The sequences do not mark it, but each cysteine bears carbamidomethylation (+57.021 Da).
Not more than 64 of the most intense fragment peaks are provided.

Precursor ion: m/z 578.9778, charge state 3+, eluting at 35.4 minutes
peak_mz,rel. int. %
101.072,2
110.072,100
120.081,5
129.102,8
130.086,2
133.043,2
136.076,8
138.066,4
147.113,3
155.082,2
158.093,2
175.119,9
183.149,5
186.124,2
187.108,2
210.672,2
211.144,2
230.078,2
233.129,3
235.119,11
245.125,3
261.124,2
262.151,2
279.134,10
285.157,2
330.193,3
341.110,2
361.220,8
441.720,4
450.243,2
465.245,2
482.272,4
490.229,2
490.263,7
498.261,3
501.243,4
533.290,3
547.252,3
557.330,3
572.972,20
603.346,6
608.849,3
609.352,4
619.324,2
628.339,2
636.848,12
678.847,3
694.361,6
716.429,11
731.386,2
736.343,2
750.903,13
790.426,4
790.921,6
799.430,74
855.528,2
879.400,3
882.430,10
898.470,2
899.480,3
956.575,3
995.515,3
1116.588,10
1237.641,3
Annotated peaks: 110.072: Imm-H, 158.093: y1-NH3+, 175.119: y1+, 183.149: PL-CO internal, 187.108: VS internal, 211.144: PL internal, 235.119: b2+, 245.125: y2-NH3+, 262.151: y2+, 330.193: b3-H2O+, 361.220: y3+, 482.272: PLDR internal, 490.263: y4+, 501.243: b9-H2O++, 533.290: y14+++, 572.972: parent-H2O+++, 603.346: y5+, 619.324: b5+, 628.339: y11-NH3++, 636.848: y11++, 678.847: b12-H2O++, 694.361: y12++, 716.429: y6+, 750.903: y13++, 790.426: y14-H2O++, 790.921: y14-NH3++, 799.430: y14++, 1116.588: y10+
Best match: HPLDRPSTDLLEVSR, probability 99%
Formula: C74H123N23O25
Mass error: +3.2 ppm
Matched intensity: 73%
Cleavages seen: 11 of 14
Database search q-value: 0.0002
From protein: Spectrin beta chain (LOC116290061, A0A6P8HCV3)
Residues: 9-23
Observed mass: 1733.912 Da

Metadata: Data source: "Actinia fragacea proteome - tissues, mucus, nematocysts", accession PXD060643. The sample material stems from Actinia fragacea. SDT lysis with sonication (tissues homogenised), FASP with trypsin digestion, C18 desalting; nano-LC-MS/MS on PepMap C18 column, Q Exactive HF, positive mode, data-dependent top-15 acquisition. Conditions of this sample: extract: SDT buffer protein extract, trypsin digest. Proteins were cut into peptides with trypsin. Acquisition: HCD on Q Exactive HF.